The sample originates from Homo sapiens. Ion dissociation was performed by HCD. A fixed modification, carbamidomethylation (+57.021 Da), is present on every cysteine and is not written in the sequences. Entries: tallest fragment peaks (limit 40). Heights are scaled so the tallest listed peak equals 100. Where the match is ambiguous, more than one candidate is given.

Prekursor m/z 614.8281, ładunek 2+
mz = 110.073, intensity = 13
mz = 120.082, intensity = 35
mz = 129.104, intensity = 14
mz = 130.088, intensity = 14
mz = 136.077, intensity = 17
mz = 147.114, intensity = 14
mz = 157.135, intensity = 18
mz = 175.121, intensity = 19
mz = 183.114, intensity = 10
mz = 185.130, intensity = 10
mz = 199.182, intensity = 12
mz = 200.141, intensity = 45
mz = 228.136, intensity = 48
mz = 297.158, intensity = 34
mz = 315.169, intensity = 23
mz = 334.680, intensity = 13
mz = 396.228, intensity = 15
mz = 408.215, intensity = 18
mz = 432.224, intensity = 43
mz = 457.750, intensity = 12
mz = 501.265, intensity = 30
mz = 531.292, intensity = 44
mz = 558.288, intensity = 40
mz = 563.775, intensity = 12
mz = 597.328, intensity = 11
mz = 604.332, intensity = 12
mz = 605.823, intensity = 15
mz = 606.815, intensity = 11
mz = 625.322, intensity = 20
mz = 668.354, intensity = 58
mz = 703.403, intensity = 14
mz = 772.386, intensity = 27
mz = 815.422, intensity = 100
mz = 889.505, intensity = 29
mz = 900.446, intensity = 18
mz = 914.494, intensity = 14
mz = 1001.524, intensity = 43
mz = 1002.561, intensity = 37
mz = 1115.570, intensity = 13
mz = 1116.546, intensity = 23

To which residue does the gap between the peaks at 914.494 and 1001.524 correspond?
Measured gap 87.030 versus residue mass 87.032: a match to serine (S).

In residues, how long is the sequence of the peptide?
Length: 11 residues.

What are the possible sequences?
{"INSVFHVGAER": 0.99}

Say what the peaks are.
175.121,y1 +R
432.224,y4 +GAE
531.292,y5 +V
668.354,y6 +H
334.680,y6++
815.422,y7 +F
408.215,y7++
914.494,y8 +V
457.750,y8++
1001.524,y9 +S
501.265,y9++
1115.570,y10 +N
558.288,y10++
228.136,b2 +IN
315.169,b3 +S
297.158,b3-H2O
396.228,b4-H2O
200.141,a2
605.823,parent-H2O++
110.073,imm. H
120.082,imm. F

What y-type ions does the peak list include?
y1, y4, y5, y6, y7, y8, y9 and y10.

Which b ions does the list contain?
b2 and b3.

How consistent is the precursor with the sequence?
Theoretical m/z 614.8253; mass error +4.6 ppm.

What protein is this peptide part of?
Protein Aster-A (GRAMD1A, Q96CP6), residues 372 to 382.